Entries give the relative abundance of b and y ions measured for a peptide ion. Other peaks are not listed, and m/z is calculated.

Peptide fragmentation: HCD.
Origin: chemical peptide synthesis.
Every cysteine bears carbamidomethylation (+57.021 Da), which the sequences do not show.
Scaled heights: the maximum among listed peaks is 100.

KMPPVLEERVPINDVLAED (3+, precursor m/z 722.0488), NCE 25
BEGIN PEAKS
134.045 : 8 <y1>
260.143 : 2 <b2>
263.087 : 21 <y2>
334.124 : 13 <y3>
447.209 : 8 <y4>
540.797 : 2 <b9 2+>
590.331 : 12 <b10 2+>
695.400 : 7 <b12 2+>
752.421 : 4 <b13 2+>
809.935 : 44 <b14 2+>
859.469 : 100 <b15 2+>
916.011 : 82 <b16 2+>
951.529 : 69 <b17 2+>
1016.051 : 11 <b18 2+>
END PEAKS

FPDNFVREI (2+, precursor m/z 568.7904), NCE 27
BEGIN PEAKS
132.102 : 2 <y1>
245.128 : 6 <b2>
261.145 : 1 <y2>
360.155 : 4 <b3>
417.246 : 10 <y3>
438.722 : 5 <b7 2+>
446.730 : 1 <y7 2+>
474.198 : 4 <b4>
495.256 : 100 <y8 2+>
503.243 : 5 <b8 2+>
516.314 : 13 <y4>
621.267 : 2 <b5>
663.382 : 10 <y5>
720.335 : 1 <b6>
777.425 : 19 <y6>
876.436 : 2 <b7>
892.452 : 43 <y7>
989.505 : 20 <y8>
1005.479 : 1 <b8>
END PEAKS

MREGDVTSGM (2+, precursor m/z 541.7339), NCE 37
BEGIN PEAKS
150.058 : 64 <y1>
207.080 : 39 <y2>
288.149 : 4 <b2>
294.112 : 7 <y3>
295.124 : 4 <b5 2+>
395.182 : 3 <b7 2+>
417.191 : 2 <b3>
474.213 : 2 <b4>
589.240 : 100 <b5>
688.308 : 25 <b6>
789.356 : 14 <b7>
876.388 : 10 <b8>
933.409 : 15 <b9>
END PEAKS

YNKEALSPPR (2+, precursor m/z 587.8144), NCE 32
BEGIN PEAKS
175.119 : 10 <y1>
272.172 : 5 <y2>
278.114 : 22 <b2>
369.224 : 49 <y3>
406.208 : 9 <b3>
449.261 : 62 <y8 2+>
456.257 : 51 <y4>
506.283 : 21 <y9 2+>
535.251 : 22 <b4>
569.341 : 38 <y5>
606.288 : 8 <b5>
640.378 : 93 <y6>
719.372 : 6 <b6>
769.420 : 100 <y7>
806.404 : 8 <b7>
897.515 : 42 <y8>
END PEAKS

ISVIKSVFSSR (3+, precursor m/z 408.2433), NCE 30
BEGIN PEAKS
175.119 : 7 <y1>
201.123 : 12 <b2>
248.629 : 1 <y4 2+>
262.151 : 4 <y2>
300.192 : 5 <b3>
349.183 : 16 <y3>
405.727 : 33 <y7 2+>
462.269 : 16 <y8 2+>
496.251 : 26 <y4>
511.803 : 6 <y9 2+>
555.319 : 41 <y10 2+>
595.320 : 20 <y5>
682.352 : 100 <y6>
810.447 : 57 <y7>
923.531 : 20 <y8>
END PEAKS

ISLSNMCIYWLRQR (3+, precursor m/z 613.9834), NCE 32
BEGIN PEAKS
175.119 : 6 <y1>
201.123 : 16 <b2>
303.178 : 2 <y2>
314.207 : 1 <b3>
379.725 : 1 <y5 2+>
461.256 : 2 <y6 2+>
517.798 : 1 <y7 2+>
597.814 : 10 <y8 2+>
663.334 : 11 <y9 2+>
720.355 : 21 <y10 2+>
758.442 : 1 <y5>
763.871 : 66 <y11 2+>
820.413 : 61 <y12 2+>
863.929 : 100 <y13 2+>
921.505 : 1 <y6>
END PEAKS

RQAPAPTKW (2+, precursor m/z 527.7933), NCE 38
BEGIN PEAKS
205.097 : 7 <y1>
227.132 : 4 <b4 2+>
262.651 : 2 <b5 2+>
266.150 : 1 <y4 2+>
285.167 : 4 <b2>
311.177 : 2 <b6 2+>
333.192 : 19 <y2>
356.204 : 18 <b3>
361.701 : 1 <b7 2+>
425.748 : 1 <b8 2+>
434.240 : 2 <y3>
453.257 : 3 <b4>
524.294 : 100 <b5>
531.293 : 4 <y4>
602.330 : 1 <y5>
621.347 : 2 <b6>
699.382 : 1 <y6>
722.394 : 29 <b7>
770.420 : 1 <y7>
850.489 : 9 <b8>
END PEAKS

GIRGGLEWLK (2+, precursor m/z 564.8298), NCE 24
BEGIN PEAKS
147.113 : 50 <y1>
260.197 : 26 <y2>
327.214 : 4 <b3>
435.235 : 18 <b8 2+>
446.276 : 28 <y3>
491.777 : 14 <b9 2+>
683.383 : 58 <b7>
802.446 : 9 <y7>
869.463 : 71 <b8>
982.547 : 100 <b9>
END PEAKS

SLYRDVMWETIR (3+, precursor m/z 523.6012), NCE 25
BEGIN PEAKS
175.119 : 7 <y1>
195.129 : 1 <y3 2+>
201.123 : 12 <b2>
259.650 : 1 <y4 2+>
288.203 : 4 <y2>
318.161 : 1 <b5 2+>
352.690 : 20 <y5 2+>
367.695 : 8 <b6 2+>
389.251 : 34 <y3>
418.210 : 7 <y6 2+>
433.215 : 2 <b7 2+>
518.293 : 70 <y4>
520.288 : 2 <b4>
526.255 : 6 <b8 2+>
590.776 : 2 <b9 2+>
603.308 : 5 <y9 2+>
641.300 : 1 <b10 2+>
684.840 : 100 <y10 2+>
704.373 : 83 <y5>
734.383 : 59 <b6>
741.382 : 4 <y11 2+>
835.413 : 12 <y6>
865.424 : 60 <b7>
1049.508 : 1 <y8>
1051.503 : 7 <b8>
END PEAKS

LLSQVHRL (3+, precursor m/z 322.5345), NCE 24
BEGIN PEAKS
132.102 : 1 <y1>
213.135 : 1 <y3 2+>
227.175 : 5 <b2>
262.669 : 4 <y4 2+>
288.203 : 9 <y2>
314.207 : 1 <b3>
326.698 : 8 <y5 2+>
370.214 : 100 <y6 2+>
417.751 : 10 <b7 2+>
425.262 : 40 <y3>
426.756 : 60 <y7 2+>
442.266 : 1 <b4>
524.330 : 48 <y4>
652.389 : 13 <y5>
739.421 : 13 <y6>
END PEAKS

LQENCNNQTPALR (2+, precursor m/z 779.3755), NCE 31
BEGIN PEAKS
175.119 : 24 <y1>
242.150 : 55 <b2>
288.203 : 8 <y2>
371.193 : 9 <b3>
456.293 : 100 <y4>
557.341 : 39 <y5>
685.399 : 16 <y6>
799.442 : 17 <y7>
913.485 : 24 <y8>
1073.516 : 22 <y9>
1187.559 : 31 <y10>
1316.601 : 56 <y11>
END PEAKS

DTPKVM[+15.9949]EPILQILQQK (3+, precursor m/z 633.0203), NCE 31
BEGIN PEAKS
147.113 : 9 <y1>
217.082 : 47 <b2>
275.171 : 21 <y2>
403.230 : 23 <y3>
409.192 : 3 <b7 2+>
435.774 : 6 <y7 2+>
457.718 : 17 <b8 2+>
514.260 : 8 <b9 2+>
516.314 : 67 <y4>
540.842 : 11 <y9 2+>
541.298 : 2 <b5>
629.398 : 80 <y5>
634.831 : 8 <b11 2+>
688.333 : 11 <b6>
691.373 : 3 <b12 2+>
757.457 : 75 <y6>
817.376 : 83 <b7>
840.990 : 39 <y14 2+>
870.541 : 100 <y7>
983.625 : 7 <y8>
1027.513 : 55 <b9>
1080.678 : 17 <y9>
1140.597 : 9 <b10>
1268.656 : 6 <b11>
END PEAKS

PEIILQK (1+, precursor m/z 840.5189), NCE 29
BEGIN PEAKS
147.113 : 3 <y1>
227.103 : 15 <b2>
275.171 : 20 <y2>
340.187 : 65 <b3>
388.255 : 83 <y3>
453.271 : 100 <b4>
501.340 : 36 <y4>
566.355 : 98 <b5>
614.424 : 44 <y5>
694.413 : 93 <b6>
743.466 : 5 <y6>
END PEAKS

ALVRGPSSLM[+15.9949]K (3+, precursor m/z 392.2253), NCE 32
BEGIN PEAKS
147.113 : 51 <y1>
185.128 : 33 <b2>
220.653 : 1 <b4 2+>
249.163 : 2 <b5 2+>
284.197 : 1 <b3>
294.148 : 41 <y2>
339.678 : 1 <y6 2+>
341.206 : 1 <b7 2+>
407.232 : 8 <y3>
440.298 : 4 <b4>
446.239 : 15 <y8 2+>
494.264 : 8 <y4>
495.774 : 100 <y9 2+>
497.319 : 11 <b5>
552.316 : 21 <y10 2+>
581.296 : 7 <y5>
678.349 : 1 <y6>
735.371 : 5 <y7>
768.436 : 2 <b8>
END PEAKS